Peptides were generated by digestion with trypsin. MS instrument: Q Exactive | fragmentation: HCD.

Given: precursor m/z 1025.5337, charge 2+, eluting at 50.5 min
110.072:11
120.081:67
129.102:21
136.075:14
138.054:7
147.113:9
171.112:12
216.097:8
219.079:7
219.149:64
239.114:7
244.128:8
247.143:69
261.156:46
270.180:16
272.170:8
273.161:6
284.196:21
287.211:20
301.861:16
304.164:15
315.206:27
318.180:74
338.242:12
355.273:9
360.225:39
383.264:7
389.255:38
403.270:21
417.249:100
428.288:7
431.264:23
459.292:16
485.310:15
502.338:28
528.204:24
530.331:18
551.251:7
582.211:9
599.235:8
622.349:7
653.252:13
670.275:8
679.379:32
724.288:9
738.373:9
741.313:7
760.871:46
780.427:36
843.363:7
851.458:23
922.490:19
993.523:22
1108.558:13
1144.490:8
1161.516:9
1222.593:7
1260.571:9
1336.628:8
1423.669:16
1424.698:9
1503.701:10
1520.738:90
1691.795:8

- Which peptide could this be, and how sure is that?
  FVIGLPSNNDAAATGYVVNK, near certain, 99%

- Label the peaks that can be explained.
  120.081 -> F immonium, 129.102 -> y1-18, 136.075 -> Y immonium, 147.113 -> y1, 171.112 -> internal IG, 219.149 -> a2, 244.128 -> y2-17, 247.143 -> b2, 261.156 -> y2, 270.180 -> internal VIG, 284.196 -> internal IGL, 360.225 -> b3, 383.264 -> internal VIGL, 389.255 -> a4, 417.249 -> b4, 459.292 -> y4, 502.338 -> a5, 528.204 -> internal PSNND, 530.331 -> b5, 599.235 -> internal PSNNDA, 622.349 -> y5, 679.379 -> y6, 760.871 -> y15^2, 780.427 -> y7, 851.458 -> y8, 922.490 -> y9, 993.523 -> y10, 1108.558 -> y11, 1222.593 -> y12, 1336.628 -> y13, 1423.669 -> y14, 1503.701 -> y15-17, 1520.738 -> y15